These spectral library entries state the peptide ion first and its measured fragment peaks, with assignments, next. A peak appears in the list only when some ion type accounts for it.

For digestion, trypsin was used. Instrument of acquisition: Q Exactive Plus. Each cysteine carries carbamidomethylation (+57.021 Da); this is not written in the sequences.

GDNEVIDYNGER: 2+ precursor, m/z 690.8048
136.08 : 27 (imm. Y)
158.09 : 12 (y1-NH3)
173.06 : 47 (b2)
175.12 : 152 (y1)
216.10 : 44 (int NE-CO)
226.08 : 62 (int NE-H2O)
229.12 : 11 (int EV)
230.08 : 32 (int DN)
244.09 : 195 (int NE)
259.10 : 11 (a3)
269.09 : 38 (b3-H2O)
270.07 : 20 (b3-NH3)
287.10 : 90 (b3)
325.15 : 26 (int NEV-H2O)
343.16 : 73 (int NEV)
361.18 : 45 (y3)
388.15 : 61 (a4)
398.13 : 57 (b4-H2O)
399.11 : 92 (b4-NH3)
416.14 : 207 (b4)
458.20 : 12 (y4-NH3)
475.23 : 91 (y4)
487.21 : 67 (a5)
497.20 : 31 (b5-H2O)
498.18 : 76 (b5-NH3)
515.21 : 95 (b5)
621.27 : 10 (y5-NH3)
638.29 : 352 (y5)
736.29 : 13 (y6-NH3)
753.32 : 510 (y6)
848.38 : 12 (y7-H2O)
866.40 : 999 (y7)
948.45 : 11 (y8-NH3)
965.47 : 361 (y8)
1094.52 : 70 (y9)
Match confidence: near certain

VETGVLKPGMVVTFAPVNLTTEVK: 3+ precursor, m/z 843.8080
197.13 : 30 (int PV)
201.12 : 151 (a2)
221.13 : 59 (int TF-CO)
229.12 : 199 (b2)
242.19 : 48 (int LK)
246.18 : 38 (y2)
249.12 : 73 (int TF)
258.14 : 55 (int TGV)
311.17 : 62 (int PVN)
330.17 : 41 (b3)
369.18 : 37 (b4-H2O)
385.19 : 64 (int PGMV)
387.19 : 53 (b4)
424.25 : 33 (int PVNL)
458.26 : 43 (y4-H2O)
476.27 : 48 (y4)
484.26 : 73 (int PGMVV)
486.26 : 95 (b5)
500.79 : 221 (y9 2+)
536.31 : 65 (y10 2+)
556.31 : 47 (b11 2+)
577.32 : 65 (y5)
585.30 : 30 (int PGMVVT)
599.34 : 78 (b6)
647.36 : 99 (b13-H2O 2+)
656.37 : 38 (b13 2+)
690.40 : 43 (y6)
727.43 : 54 (b7)
804.44 : 147 (y7)
903.52 : 55 (y8)
1000.57 : 999 (y9)
1012.55 : 83 (b10)
1071.60 : 290 (y10)
1083.62 : 40 (a11)
1111.62 : 146 (b11)
1151.15 : 41 (y22 2+)
1210.69 : 58 (b12)
1218.67 : 179 (y11)
1293.72 : 69 (b13-H2O)
1311.73 : 37 (b13)
1319.72 : 164 (y12)
1418.78 : 32 (y13)
1529.84 : 40 (b15)
Match confidence: near certain